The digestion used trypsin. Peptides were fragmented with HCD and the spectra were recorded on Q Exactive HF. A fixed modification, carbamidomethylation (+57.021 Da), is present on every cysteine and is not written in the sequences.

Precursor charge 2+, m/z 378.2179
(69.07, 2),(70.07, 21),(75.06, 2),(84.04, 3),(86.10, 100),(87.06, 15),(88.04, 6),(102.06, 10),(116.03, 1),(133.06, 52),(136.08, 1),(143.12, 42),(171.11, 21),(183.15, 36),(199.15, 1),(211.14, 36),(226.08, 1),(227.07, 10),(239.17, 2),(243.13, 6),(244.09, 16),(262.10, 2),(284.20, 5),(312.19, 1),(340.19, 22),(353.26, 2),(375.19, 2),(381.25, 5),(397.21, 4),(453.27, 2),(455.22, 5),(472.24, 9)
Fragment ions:
immonium P	70.07
immonium E-H2O	84.04
immonium L/I	86.10
immonium N	87.06
immonium E	102.06
y(1)-NH3	116.03
y(1)	133.06
a(2)	143.12
b(2)	171.11
internal-IP-CO	183.15
internal-IP	211.14
internal-LE	243.13
y(2)-H2O	244.09
y(2)	262.10
b(3)	284.20
internal-PLE	340.19
a(4)	353.26
y(3)	375.19
b(4)	381.25
internal-IPLE	453.27
y(4)-NH3	455.22
y(4)	472.24
Proposed sequence: GIIPLEN
Match confidence: 98%
Modified residues: none | Elemental formula: C34H58N8O11 | Monoisotopic mass: 754.4225 Da | Intensity explained: 93% | Measured neutral mass: 754.421 Da | Order not shown by the fragments: G1-I2